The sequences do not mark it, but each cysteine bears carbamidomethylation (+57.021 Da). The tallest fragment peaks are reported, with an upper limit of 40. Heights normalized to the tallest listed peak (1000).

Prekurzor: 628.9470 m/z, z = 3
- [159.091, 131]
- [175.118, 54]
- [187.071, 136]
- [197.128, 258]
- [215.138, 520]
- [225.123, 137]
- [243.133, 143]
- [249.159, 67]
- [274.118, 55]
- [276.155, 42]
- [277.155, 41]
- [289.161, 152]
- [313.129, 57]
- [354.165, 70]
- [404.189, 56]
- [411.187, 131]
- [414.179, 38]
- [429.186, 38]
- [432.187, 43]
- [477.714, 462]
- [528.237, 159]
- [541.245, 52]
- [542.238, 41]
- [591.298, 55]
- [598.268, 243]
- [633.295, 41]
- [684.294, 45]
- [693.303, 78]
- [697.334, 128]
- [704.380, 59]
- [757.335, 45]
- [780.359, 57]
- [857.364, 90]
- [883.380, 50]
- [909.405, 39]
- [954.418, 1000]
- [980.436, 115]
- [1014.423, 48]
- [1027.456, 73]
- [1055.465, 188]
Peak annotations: y9 at 954.418, a2 at 215.138, y9++ at 477.714, y6 at 598.268, y10 at 1055.465, y10++ at 528.237, y3 at 289.161, b2 at 243.133, b2-H2O at 225.123, internal-EG at 187.071, b4-H2O at 411.187, W immonium at 159.091, y7 at 697.334, y8 at 857.364, y13++ at 693.303, b3-H2O at 354.165, y4 at 404.189, internal-SW at 274.118, y1 at 175.118, y5 at 541.245, y13-H2O++ at 684.294, y15++ at 757.335, internal-GSWT at 432.187, y8++ at 429.186, internal-PCVG at 414.179
Sequences that fit: {"ELEGAGSWTPCVGHDGGR": "99%"}
Modified residues: only the fixed ones
Elemental formula: C78H117N25O28S
Cleavages seen: 12 of 17
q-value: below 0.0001
Measured neutral mass: 1883.819 Da
Stretches of unproven order: E1-L2, G4-A5, G6-W8
Probable second peptide in the scan: YLAEFATGNDR [z=2] - b2 at 277.155, y6 at 633.295, y7 at 780.359, y8 at 909.405, y9 at 980.436

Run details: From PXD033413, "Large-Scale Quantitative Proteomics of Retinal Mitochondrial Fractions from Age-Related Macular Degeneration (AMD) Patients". Source species: Homo sapiens. Sample details: material: retinal pigment epithelium, organelle-enriched fraction; clinical group: no AMD (Minnesota Grading System stage 1). The protein sample was treated with trypsin for digestion. Spectrometer: Orbitrap Fusion Lumos.